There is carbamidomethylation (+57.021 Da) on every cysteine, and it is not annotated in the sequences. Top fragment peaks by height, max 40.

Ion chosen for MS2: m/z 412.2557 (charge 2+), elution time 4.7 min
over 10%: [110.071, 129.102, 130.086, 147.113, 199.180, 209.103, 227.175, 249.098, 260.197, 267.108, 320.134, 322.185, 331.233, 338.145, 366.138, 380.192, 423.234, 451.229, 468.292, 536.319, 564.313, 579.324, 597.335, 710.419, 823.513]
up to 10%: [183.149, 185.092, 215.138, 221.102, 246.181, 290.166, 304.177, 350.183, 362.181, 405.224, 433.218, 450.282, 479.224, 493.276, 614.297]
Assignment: LLEHALK
Reliability: 99%
Modified residues: none; Error: +0.6 ppm; Bonds covered: 6 of 6; Observed mass: 822.497 Da; Residues the ladder does not order: none
Peak annotations: 147.113 -> y1+; 260.197 -> y2+; 331.233 -> y3+; 468.292 -> y4+; 597.335 -> y5+; 710.419 -> y6+; 227.175 -> b2+; 493.276 -> b4+; 564.313 -> b5+; 129.102 -> y1-H2O+; 130.086 -> y1-NH3+; 450.282 -> y4-H2O+; 579.324 -> y5-H2O+; 290.166 -> y5-H2O++; 199.180 -> a2+; 536.319 -> a5+; 209.103 -> internal HA; 249.098 -> internal EH-H2O; 267.108 -> internal EH; 320.134 -> internal EHA-H2O; 322.185 -> internal HAL; 338.145 -> internal EHA; 362.181 -> internal LEH-H2O; 380.192 -> internal LEH; 451.229 -> internal LEHA; 110.071 -> Imm-H

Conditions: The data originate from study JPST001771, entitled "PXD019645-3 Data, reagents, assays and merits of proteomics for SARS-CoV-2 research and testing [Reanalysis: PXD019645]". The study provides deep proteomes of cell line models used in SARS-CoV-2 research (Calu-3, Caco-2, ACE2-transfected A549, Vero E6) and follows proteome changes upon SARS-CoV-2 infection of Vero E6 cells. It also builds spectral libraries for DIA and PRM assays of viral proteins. The protease here was trypsin. The mass spectrometer used for acquisition was Orbitrap Fusion Lumos.